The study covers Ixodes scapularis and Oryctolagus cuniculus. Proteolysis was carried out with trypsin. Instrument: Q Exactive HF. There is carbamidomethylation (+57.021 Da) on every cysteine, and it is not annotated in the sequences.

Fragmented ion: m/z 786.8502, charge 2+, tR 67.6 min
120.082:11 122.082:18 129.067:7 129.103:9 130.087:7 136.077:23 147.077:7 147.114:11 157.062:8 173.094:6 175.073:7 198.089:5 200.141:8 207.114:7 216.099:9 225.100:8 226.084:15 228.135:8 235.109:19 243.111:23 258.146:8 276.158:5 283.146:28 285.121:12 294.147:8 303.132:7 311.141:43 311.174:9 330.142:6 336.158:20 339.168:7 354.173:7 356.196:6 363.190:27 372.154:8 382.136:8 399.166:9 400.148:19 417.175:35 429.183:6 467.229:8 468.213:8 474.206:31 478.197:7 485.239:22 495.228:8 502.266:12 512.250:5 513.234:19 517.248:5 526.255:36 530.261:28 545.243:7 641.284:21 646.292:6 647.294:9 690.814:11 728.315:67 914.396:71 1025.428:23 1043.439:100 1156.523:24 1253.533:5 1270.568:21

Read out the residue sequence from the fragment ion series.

The neutral mass calculated from the precursor m/z 786.8502 and charge 2+ is 1571.686 Da.

For the y series, read from the C-terminus and start from water plus a proton (19.018):
y1 147.114: +128.096 = K
y2 276.158: +129.044 = E
y3 363.190: +87.032 = S
y4 526.255: +163.065 = Y
y5 641.284: +115.029 = D
y6 728.315: +87.031 = S
y7 914.396: +186.081 = W
y8 1043.439: +129.043 = E
y9 1156.523: +113.084 = L/I
y10 1270.568: +114.045 = N
The whole peptide (MH+) lies 302.13 above the last y ion, matching a gap (residues unknown)

Start at 1.007 (a proton) and follow the b series from the N-terminus:
b2 175.073: +174.066 = possibly S + S
b3 303.132: +128.059 = Q
b4 417.175: +114.043 = N
b5 530.261: +113.086 = L/I

Combined: [174.066 Da]QNLEWSDYSEK. These steps give only the mass of each gap. Any L could be I.

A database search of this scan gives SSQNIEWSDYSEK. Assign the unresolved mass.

Gap 174.066 -> SS (174.064)
Its calculated mass is 1571.674 Da, and the precursor gives 1571.686.

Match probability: 99%
Interpreted peaks: 1043.439: y8, 914.396: y7, 728.315: y6, 526.255: y4, 417.175: b4, 530.261: b5, 363.190: y3, 1156.523: y9, 1025.428: y8-H2O, 136.077: immonium Y, 243.111: internal-QN, 485.239: internal-QNIE, 641.284: y5, 1270.568: y10, 513.234: b5-NH3, 400.148: b4-NH3, 285.121: b3-H2O, 502.266: a5, 147.114: y1, 690.814: y11-H2O 2+, 216.099: internal-SQ, 129.103: y1-H2O, 399.166: b4-H2O, 228.135: internal-NI, 258.146: y2-H2O, 157.062: b2-H2O, 200.141: internal-NI-CO, 175.073: b2, 147.077: a2, 303.132: b3, 130.087: y1-NH3, 330.142: internal-SQN, 356.196: internal-QNI, 1253.533: y10-NH3, 276.158: y2, 512.250: b5-H2O, 198.089: internal-SQ-H2O